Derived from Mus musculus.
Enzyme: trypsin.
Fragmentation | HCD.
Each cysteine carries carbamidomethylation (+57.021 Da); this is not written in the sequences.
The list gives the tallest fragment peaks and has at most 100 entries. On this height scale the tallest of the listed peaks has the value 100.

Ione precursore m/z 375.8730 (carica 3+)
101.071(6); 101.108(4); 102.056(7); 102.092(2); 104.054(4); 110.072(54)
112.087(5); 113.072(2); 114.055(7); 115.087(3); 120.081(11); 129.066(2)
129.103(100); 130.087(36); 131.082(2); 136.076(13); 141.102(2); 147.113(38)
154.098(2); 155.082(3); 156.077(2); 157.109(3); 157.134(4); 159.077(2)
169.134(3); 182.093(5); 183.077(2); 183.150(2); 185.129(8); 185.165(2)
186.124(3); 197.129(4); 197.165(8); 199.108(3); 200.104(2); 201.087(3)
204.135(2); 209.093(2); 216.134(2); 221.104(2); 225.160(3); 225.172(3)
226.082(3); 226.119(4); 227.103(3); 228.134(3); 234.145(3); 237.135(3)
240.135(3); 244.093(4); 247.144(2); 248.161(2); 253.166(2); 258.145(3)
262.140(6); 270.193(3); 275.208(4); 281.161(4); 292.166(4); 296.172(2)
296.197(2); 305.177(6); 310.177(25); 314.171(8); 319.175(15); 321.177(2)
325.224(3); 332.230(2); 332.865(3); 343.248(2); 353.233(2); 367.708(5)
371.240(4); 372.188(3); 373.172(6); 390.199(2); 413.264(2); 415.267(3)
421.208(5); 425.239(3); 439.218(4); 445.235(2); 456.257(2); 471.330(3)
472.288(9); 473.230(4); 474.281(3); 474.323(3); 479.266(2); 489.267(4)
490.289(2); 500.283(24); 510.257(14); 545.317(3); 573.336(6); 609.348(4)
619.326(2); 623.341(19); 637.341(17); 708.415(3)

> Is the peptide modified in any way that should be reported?
None to report.

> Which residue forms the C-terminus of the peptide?
Lysine (K).

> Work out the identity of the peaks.
y1 147.113
y2 262.140
y3 390.199
y4 489.267
b2 270.193
b3 371.240
b3++ 186.124
b4 500.283
b5 637.341
b5++ 319.175
y1-H2O 129.103
y1-NH3 130.087
y3-H2O 372.188
y3-NH3 373.172
b2-NH3 253.166
b3-H2O 353.233
b5-H2O 619.326
a3 343.248
a4 472.288
a5 609.348
immonium Q 101.071
immonium K 101.108
immonium E 102.056
immonium H 110.072
immonium R-NH3 112.087

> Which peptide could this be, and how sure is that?
#1 RLTEHVQDK (confidence 0.99)

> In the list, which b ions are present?
b2, b3, b4 and b5.

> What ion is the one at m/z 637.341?
The peak at m/z 637.341 is assigned to b5, which represents the first 5 residues (RLTEH), charge 1+.